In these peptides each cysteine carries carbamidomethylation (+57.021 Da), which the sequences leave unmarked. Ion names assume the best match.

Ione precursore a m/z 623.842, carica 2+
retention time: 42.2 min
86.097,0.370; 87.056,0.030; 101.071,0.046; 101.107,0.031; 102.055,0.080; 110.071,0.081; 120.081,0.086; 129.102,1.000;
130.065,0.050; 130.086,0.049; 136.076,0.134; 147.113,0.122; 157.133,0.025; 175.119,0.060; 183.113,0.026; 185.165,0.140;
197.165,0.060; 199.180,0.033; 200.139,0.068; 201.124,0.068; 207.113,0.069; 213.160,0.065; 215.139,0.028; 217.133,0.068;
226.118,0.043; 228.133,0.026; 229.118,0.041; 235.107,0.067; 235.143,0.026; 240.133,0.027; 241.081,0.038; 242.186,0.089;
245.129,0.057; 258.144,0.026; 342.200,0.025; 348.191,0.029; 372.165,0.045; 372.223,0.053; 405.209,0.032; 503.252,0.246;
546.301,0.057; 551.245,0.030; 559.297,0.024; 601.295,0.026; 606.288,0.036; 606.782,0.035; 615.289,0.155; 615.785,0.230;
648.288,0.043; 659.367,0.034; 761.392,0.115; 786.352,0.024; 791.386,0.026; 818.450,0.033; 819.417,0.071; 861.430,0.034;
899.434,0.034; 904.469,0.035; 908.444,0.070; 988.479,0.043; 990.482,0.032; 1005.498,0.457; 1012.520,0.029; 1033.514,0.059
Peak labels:
86.10 imm(L/I)
87.06 imm(N)
101.11 a1
102.06 imm(E)
120.08 imm(F)
129.10 y1-H2O
130.09 y1-NH3
147.11 y1
242.19 b2
405.21 y4
503.25 y9++
601.30 internal PFLNE
648.29 y6
908.44 y8
988.48 y9-NH3
1005.50 y9
Top hit: KIPFLNESGNK, secure
Intensity explained: 51%
From protein: UDP-N-acetylglucosamine diphosphorylase (100118725, A0A7M7G7M0)
Residues: 356-366
Protein's organism: Nasonia vitripennis
Precursor neutral mass: 1245.669 Da

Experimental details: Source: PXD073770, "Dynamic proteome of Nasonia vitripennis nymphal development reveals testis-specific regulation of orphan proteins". Sample origin: Nasonia vitripennis. Proteolysis was carried out with trypsin. Measurements were performed with Q Exactive HF as the instrument.